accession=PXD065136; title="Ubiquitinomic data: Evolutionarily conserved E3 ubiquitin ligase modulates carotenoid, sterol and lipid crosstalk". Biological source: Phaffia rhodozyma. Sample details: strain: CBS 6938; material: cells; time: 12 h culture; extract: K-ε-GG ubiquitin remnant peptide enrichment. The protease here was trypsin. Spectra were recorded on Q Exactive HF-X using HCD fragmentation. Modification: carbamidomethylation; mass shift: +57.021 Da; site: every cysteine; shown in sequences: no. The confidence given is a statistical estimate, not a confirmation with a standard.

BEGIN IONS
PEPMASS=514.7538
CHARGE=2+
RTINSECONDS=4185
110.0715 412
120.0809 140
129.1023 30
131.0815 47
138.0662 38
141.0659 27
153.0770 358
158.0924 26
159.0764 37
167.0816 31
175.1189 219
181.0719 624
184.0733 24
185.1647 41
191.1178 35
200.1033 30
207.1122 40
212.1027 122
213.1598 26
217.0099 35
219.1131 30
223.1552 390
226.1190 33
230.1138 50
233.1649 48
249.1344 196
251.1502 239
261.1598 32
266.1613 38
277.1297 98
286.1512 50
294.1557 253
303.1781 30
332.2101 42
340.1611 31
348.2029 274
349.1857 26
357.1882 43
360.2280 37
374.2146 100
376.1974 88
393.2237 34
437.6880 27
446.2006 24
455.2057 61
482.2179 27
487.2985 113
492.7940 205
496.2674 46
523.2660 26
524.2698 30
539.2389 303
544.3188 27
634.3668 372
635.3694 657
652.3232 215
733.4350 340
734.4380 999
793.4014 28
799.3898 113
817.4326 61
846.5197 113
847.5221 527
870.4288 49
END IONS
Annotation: 175.1189: y1, 482.2179: y3, 539.2389: y4, 652.3232: y5, 799.3898: y6, 870.4288: y7, 159.0764: b2, 230.1138: b3, 158.0924: y1-NH3, 141.0659: b2-H2O, 212.1027: b3-H2O, 131.0815: a2, 120.0809: Imm-F
Best candidate: ASAFLGFCR
How sure: very high, 99%
Not ruled out: none
Mods: only the fixed ones | Chemical formula: C46H69N13O12S | Calculated monoisotopic mass: 1027.4909 Da | Matched intensity: 15% | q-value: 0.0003 | Protein match: Nuclear transport receptor Karyopherin-beta2/Transportin (Importin beta superfamily) (A0A0F7SQ57) | Position in protein: 857-865 | Organism: Phaffia rhodozyma | Precursor neutral mass: 1027.493 Da